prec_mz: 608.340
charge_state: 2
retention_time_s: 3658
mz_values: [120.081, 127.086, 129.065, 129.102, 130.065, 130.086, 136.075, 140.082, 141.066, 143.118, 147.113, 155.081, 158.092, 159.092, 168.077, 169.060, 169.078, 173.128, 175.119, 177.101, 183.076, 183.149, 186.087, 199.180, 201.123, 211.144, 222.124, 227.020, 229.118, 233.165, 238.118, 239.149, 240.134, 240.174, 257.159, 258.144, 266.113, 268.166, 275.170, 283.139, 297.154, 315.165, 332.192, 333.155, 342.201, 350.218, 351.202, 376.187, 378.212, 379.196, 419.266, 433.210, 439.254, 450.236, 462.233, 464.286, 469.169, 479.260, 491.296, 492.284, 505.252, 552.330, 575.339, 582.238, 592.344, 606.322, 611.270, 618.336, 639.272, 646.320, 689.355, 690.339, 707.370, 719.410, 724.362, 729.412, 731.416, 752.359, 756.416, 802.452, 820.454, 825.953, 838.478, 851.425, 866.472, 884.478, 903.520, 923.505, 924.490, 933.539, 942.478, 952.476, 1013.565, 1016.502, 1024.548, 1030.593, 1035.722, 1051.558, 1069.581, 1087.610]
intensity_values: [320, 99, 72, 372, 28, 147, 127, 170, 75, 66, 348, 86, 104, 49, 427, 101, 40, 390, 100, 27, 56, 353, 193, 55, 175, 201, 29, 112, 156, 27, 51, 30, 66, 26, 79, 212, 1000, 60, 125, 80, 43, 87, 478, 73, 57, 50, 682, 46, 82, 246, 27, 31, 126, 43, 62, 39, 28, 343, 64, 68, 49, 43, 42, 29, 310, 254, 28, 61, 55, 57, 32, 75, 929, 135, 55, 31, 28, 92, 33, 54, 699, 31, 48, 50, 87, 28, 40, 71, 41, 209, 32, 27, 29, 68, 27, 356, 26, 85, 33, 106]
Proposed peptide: QGPLLDLFGQK
Conf.: confident, 99%
PTMs: none
Intensity explained: 74%
Source protein: Unconventional myosin-XVB (MYO15B, Q96JP2)
Protein positions: 2232-2242
Order taken from the database: none
What each peak is: 266.113 [b3-NH3] | 707.370 [y6] | 820.454 [y7] | 332.192 [y3] | 168.077 [b2-H2O] | 129.102 [y1-H2O] | 1030.593 [y9] | 183.149 [internal PL-CO] | 147.113 [y1] | 479.260 [y4] | 120.081 [imm F] | 592.344 [y5] | 606.322 [b6-H2O] | 379.196 [b4-NH3] | 258.144 [y2-NH3] | 933.539 [y8] | 211.144 [internal PL] | 186.087 [b2] | 201.123 [internal LD-CO] | 229.118 [internal LD] | 130.086 [y1-NH3] | 719.410 [b7-H2O] | 439.254 [internal PLLD] | 275.170 [y2] | 1087.610 [y10] | 158.092 [a2] | 169.060 [b2-NH3] | 127.086 [internal GP-CO] | 315.165 [y3-NH3] | 866.472 [b8-H2O] | 155.081 [internal GP] | 1051.558 [b10-H2O] | 378.212 [b4-H2O] | 283.139 [b3] | 257.159 [y2-H2O] | 690.339 [y6-NH3] | 333.155 [internal FGQ] | 923.505 [b9-H2O] | 492.284 [b5-NH3] | 491.296 [b5-H2O] | 462.233 [y4-NH3] | 268.166 [internal GPL] | 342.201 [internal LLD] | 376.187 [internal DLF] | 169.078 [b2-H2O iso1] | 689.355 [y6-H2O] | 433.210 [internal DLFG] | 1013.565 [y9-NH3] | 884.478 [b8]

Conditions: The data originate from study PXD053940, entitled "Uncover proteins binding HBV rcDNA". The specimen is from Homo sapiens. The proteins had been digested by trypsin. MS instrument: Orbitrap Exploris 480 | fragmentation: HCD.